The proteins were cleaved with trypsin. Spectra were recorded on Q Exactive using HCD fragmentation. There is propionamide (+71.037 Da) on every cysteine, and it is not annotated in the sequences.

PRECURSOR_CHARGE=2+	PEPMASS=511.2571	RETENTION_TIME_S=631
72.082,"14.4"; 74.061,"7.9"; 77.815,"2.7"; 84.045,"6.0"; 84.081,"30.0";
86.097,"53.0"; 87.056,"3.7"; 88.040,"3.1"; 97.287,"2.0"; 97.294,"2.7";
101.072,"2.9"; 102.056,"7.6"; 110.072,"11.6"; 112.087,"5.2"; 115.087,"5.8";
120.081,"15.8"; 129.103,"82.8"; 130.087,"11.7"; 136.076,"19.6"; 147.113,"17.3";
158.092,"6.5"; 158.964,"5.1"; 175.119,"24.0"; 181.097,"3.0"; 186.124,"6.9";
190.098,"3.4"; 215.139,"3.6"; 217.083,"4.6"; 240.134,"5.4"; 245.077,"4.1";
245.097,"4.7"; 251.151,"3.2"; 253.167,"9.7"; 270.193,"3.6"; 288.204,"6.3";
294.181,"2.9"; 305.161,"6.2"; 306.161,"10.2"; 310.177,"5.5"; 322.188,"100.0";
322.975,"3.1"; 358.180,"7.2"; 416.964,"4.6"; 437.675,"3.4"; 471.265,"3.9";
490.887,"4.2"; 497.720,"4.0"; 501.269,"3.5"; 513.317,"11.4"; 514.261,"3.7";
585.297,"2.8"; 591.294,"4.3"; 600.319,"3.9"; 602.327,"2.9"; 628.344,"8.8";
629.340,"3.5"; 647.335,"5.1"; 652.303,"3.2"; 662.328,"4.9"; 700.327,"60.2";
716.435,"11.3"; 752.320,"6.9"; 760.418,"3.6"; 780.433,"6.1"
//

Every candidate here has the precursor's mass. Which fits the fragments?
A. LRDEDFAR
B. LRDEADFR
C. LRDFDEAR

Answer: B

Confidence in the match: probable
Peak annotations: y1 (175.119), y2 (322.188), y6 (752.320), b2 (270.193), b4 (514.261), b5 (585.297), b6 (700.327), y1-NH3 (158.092), y2-NH3 (305.161), b2-NH3 (253.167), int. DE-CO (217.083), int. DE (245.077), E-H2O immonium (84.045), L/I immonium (86.097), D immonium (88.040), E immonium (102.056), R-NH3 immonium (112.087), F immonium (120.081)